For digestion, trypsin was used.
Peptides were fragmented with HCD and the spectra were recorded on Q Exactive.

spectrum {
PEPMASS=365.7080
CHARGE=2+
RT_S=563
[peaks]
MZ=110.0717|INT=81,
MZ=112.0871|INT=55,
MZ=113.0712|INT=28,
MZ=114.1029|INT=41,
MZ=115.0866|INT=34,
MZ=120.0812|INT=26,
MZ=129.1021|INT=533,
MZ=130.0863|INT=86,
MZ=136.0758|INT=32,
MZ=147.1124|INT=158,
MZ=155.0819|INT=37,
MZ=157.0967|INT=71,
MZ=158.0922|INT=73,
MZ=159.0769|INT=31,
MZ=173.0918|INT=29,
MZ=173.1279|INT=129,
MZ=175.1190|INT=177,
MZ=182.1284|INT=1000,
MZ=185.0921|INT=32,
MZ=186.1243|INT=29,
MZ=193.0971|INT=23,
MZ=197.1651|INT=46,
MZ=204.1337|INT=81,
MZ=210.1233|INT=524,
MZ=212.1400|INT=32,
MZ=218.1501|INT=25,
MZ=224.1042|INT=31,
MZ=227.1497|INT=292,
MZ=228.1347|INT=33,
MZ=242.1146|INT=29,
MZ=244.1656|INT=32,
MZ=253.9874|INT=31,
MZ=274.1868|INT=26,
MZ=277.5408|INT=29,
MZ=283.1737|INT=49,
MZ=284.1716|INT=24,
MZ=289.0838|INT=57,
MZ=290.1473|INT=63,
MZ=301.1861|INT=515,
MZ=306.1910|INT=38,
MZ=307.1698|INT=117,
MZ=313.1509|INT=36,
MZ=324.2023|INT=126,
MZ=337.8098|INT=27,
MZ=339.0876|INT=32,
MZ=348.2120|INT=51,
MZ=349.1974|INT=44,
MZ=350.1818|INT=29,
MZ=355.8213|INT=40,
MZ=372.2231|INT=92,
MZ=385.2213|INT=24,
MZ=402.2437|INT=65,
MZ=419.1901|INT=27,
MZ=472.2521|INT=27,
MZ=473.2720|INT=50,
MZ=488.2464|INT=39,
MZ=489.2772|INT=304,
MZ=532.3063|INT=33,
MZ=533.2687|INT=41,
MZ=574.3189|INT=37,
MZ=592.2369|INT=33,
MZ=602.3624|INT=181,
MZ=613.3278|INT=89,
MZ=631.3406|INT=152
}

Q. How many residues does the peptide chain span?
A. Length: 8 residues.

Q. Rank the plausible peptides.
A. VGTTAPGK
Estimated confidence: very high

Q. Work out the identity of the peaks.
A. y_1 (147.1124), y_2 (204.1337), y_3 (301.1861), y_4 (372.2231), y_5 (473.2720), y_6 (574.3189), y_7 (631.3406), b_2 (157.0967), y_1-NH3 (130.0863), y_2-H2O (186.1243), y_3-H2O (283.1737), y_5-H2O++ (228.1347), y_7-H2O (613.3278), y_7-H2O++ (307.1698), a_2 (129.1021)